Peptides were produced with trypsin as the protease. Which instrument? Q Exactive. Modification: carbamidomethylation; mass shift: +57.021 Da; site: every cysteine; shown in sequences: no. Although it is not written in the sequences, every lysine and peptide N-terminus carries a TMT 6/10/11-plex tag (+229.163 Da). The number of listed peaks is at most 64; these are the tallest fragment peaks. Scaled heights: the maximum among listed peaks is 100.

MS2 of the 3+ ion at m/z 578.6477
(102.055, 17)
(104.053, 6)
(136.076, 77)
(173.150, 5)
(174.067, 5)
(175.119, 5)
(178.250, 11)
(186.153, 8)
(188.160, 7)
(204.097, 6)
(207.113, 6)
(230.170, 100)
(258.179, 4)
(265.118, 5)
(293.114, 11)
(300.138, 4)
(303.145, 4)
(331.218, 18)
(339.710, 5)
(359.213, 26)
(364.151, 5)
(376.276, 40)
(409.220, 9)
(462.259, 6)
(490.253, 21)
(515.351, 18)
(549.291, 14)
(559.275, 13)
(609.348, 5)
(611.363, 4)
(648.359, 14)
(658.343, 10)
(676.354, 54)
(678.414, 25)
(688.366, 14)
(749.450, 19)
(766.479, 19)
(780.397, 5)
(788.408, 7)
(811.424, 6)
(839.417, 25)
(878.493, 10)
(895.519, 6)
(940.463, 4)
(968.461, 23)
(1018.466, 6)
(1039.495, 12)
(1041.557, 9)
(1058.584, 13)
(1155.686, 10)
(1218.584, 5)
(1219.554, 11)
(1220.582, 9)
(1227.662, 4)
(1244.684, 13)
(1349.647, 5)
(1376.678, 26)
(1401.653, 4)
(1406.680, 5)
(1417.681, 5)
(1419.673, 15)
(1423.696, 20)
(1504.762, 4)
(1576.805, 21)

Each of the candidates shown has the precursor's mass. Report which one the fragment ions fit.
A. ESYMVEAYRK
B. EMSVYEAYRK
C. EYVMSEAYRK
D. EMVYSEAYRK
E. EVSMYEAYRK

EMSVYEAYRK, option B. Matched b and y ions by option: 8 for A, 12 for B, 8 for C, 10 for D and 10 for E.

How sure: very strong, 99%
Explained peaks: 102.055 E immonium | 104.053 M immonium | 136.076 Y immonium | 230.170 intact tag | 258.179 y2-NH3++ | 265.118 internal YE-CO | 293.114 internal YE | 331.218 a1 | 339.710 y3-NH3++ | 359.213 b1 | 364.151 internal YEA | 376.276 y1 | 462.259 a2 | 490.253 b2 | 515.351 y2-NH3 | 549.291 a3 | 559.275 b3-H2O | 648.359 a4 | 658.343 b4-H2O | 676.354 b4 | 678.414 y3-NH3 | 688.366 y9++ | 749.450 y4-NH3 | 766.479 y4 | 811.424 a5 | 839.417 b5 | 878.493 y5-NH3 | 895.519 y5 | 940.463 a6 | 968.461 b6 | 1039.495 b7 | 1041.557 y6-NH3 | 1058.584 y6 | 1227.662 y8-NH3 | 1244.684 y8